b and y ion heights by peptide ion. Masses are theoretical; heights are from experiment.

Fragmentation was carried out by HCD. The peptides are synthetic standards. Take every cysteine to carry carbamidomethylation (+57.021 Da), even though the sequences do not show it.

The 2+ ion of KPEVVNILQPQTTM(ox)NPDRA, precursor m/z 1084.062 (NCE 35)
1146.521|100 = y10
246.156|77 = y2
454.266|67 = b4
780.461|60 = b7
893.545|52 = b8
553.334|51 = b5
226.155|48 = b2
1021.604|46 = b9
667.377|41 = b6
355.198|40 = b3
458.236|29 = y4
1387.663|22 = y12
1274.579|19 = y11
572.279|16 = y5
921.409|8 = y8
820.362|7 = y7

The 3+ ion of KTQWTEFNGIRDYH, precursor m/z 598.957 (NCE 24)
738.865|100 = b12^2
319.140|67 = y2
833.884|67 = y13^2
156.077|50 = y1
719.331|33 = y11^2
820.397|33 = b13^2
783.360|17 = y12^2

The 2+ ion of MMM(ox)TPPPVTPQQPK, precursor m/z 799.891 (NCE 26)
1088.610|100 = y10
544.809|75 = y10^2
991.557|32 = y9
511.171|21 = b4
410.124|19 = b3
597.336|14 = y5
1189.658|14 = y11
496.282|10 = y9^2
244.166|9 = y2
894.504|9 = y8
698.383|8 = y6
263.088|4 = b2
595.332|3 = y11^2
1002.446|3 = b9
447.756|2 = y8^2
608.224|2 = b5
668.850|2 = y12^2
901.398|1 = b8

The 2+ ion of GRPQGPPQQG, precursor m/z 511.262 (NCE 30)
818.427|100 = b8
496.263|51 = b5
345.688|49 = b7^2
214.130|42 = b2
473.746|42 = b9^2
409.717|39 = b8^2
439.241|39 = b4
204.098|34 = y2
297.161|32 = b6^2
593.315|28 = b6
808.395|21 = y8
526.262|17 = y5
583.283|14 = y6
690.368|6 = b7
429.209|5 = y4

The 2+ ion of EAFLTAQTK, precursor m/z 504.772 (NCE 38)
548.304|100 = y5
248.160|54 = y2
447.256|48 = y4
661.388|47 = y6
201.087|43 = b2
376.219|18 = y3
147.113|15 = y1
808.456|12 = y7
348.155|7 = b3
879.493|2 = y8

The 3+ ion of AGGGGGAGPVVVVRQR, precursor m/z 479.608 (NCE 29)
654.878|100 = y14^2
505.317|97 = y9^2
597.857|93 = y12^2
626.368|73 = y13^2
683.389|71 = y15^2
569.346|69 = y11^2
540.835|44 = y10^2
476.806|26 = y8^2
129.066|19 = b2
186.087|10 = b3
243.109|8 = b4
300.130|7 = b5
357.152|4 = b6
175.119|2 = y1
378.746|1 = y6^2
428.280|1 = y7^2

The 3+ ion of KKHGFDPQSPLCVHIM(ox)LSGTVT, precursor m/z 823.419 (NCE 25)
713.373|100 = b6
120.066|91 = y1
219.134|55 = y2
1125.562|55 = b20^2
513.262|45 = b9^2
698.346|36 = b12^2
469.746|27 = b8^2
129.102|18 = b2^2
257.197|18 = b2
938.484|18 = b8
1003.011|18 = b17^2
1075.038|18 = b19^2
1175.096|18 = b21^2
816.409|9 = b14^2
872.951|9 = b15^2
1025.516|9 = b9
1046.527|9 = b18^2